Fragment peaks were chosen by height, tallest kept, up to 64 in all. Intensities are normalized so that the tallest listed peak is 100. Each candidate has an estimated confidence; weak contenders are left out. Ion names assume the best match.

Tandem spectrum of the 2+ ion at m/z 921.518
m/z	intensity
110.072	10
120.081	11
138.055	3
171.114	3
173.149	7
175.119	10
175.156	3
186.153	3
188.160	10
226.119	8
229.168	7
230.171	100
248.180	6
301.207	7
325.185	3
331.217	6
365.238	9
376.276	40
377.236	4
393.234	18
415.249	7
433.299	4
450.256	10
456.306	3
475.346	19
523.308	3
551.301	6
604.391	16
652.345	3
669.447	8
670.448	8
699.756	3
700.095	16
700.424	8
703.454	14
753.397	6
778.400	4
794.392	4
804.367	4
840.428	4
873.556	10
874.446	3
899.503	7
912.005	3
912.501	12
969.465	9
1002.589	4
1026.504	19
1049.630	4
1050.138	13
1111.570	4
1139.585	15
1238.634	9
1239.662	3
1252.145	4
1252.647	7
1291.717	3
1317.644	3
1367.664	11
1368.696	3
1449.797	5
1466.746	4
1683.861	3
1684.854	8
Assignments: 376.276 -> y1 +K[TMT6plex], 475.346 -> y2 +V, 604.391 -> y3 +E, 703.454 -> y4 +V, 873.556 -> y6 +GI, 1002.589 -> y7 +E, 1291.717 -> y10 +TTS, 1449.797 -> y12 +GT, 393.234 -> b1 +[TMT6plex]-Y, 450.256 -> b2 +G, 551.301 -> b3 +T, 652.345 -> b4 +T, 753.397 -> b5 +T, 840.428 -> b6 +S, 969.465 -> b7 +E, 1026.504 -> b8 +G, 1139.585 -> b9 +I, 1238.634 -> b10 +V, 1367.664 -> b11 +E, 1466.746 -> b12 +V, 365.238 -> a1, 523.308 -> a3, 912.501 -> prec-H2O 2+, 171.114 -> int(GI), 230.171 -> whole tag
Sequences that fit:
  [TMT6plex]-YGTTTSEGIVEVK[TMT6plex] | 0.99
Mods: a TMT 6/10/11-plex tag on the N-terminus and a TMT 6/10/11-plex tag on K13 | Formula: C76[13C]8H138N16[15N]2O27 | Theoretical neutral mass: 1841.0188 Da | Bonds covered: 12 of 12 | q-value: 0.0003 | Organism: Felis catus | Observed mass: 1841.021 Da

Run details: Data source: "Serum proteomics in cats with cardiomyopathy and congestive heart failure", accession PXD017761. Organism: Felis catus. The study looks for serum protein biomarkers of feline primary cardiomyopathy with congestive heart failure. Serum from cats with cardiomyopathy and congestive heart failure, cats with asymptomatic cardiomyopathy and healthy cats was compared by TMT-based quantitative proteomics. Each run is a TMT sixplex pool of five samples plus a pooled internal standard. The protease used was trypsin. The instrument in this experiment was Q Exactive.